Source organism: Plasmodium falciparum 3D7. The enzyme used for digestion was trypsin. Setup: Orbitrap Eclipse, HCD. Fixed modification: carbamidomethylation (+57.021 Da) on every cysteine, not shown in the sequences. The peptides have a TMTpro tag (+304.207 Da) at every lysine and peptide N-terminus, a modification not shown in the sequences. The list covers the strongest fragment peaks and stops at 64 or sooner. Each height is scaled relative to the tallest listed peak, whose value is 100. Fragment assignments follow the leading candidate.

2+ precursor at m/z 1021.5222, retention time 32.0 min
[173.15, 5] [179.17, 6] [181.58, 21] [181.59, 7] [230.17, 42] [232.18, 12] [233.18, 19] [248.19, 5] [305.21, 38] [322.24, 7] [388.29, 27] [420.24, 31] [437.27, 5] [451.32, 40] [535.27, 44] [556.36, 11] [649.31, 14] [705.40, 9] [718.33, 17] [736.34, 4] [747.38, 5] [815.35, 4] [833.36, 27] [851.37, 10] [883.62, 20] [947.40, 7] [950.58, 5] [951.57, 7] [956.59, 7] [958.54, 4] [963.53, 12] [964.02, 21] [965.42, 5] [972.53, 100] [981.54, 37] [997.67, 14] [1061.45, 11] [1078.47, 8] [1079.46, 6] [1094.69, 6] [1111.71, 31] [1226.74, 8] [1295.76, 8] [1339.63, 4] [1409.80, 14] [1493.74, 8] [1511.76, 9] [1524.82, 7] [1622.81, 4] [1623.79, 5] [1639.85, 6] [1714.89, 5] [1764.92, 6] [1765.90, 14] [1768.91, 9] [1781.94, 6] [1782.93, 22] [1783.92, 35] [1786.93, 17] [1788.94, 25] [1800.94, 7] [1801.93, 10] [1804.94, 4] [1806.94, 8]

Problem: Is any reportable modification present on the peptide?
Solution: Yes, namely phosphorylation on S4.

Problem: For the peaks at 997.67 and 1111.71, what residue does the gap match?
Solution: With a residue mass of 114.04, asparagine (N) matches the gap of 114.04.

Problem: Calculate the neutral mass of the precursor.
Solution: With 1.00728 as the proton mass, (m/z − 1.00728) × 2 = 2041.030 Da.

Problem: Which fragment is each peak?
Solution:
451.32 → y1
883.62 → y2
997.67 → y3
1111.71 → y4
556.36 → y4²⁺
1226.74 → y5
1622.81 → y8
420.24 → b1
535.27 → b2
649.31 → b3
1094.69 → y4-NH3
1295.76 → y6-H3PO4
1409.80 → y7-H3PO4
705.40 → y7-H3PO4²⁺
1524.82 → y8-H3PO4
718.33 → b4-H3PO4
833.36 → b5-H3PO4
947.40 → b6-H3PO4
1061.45 → b7-H3PO4
1493.74 → b8-H3PO4
747.38 → b8-H3PO4²⁺
972.53 → prec-H3PO4²⁺
305.21 → tag ion

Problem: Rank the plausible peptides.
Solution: DDNS[+79.9663]DNNKK (confidence 0.99)

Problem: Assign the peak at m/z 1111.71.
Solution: That's y4 at m/z 1111.71, in other words the last 4 residues (NNKK), charge 1+.

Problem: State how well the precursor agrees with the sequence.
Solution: The computed m/z is 1021.5222; the error is therefore 0.0 ppm.

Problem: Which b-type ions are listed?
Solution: b1, b2 and b3.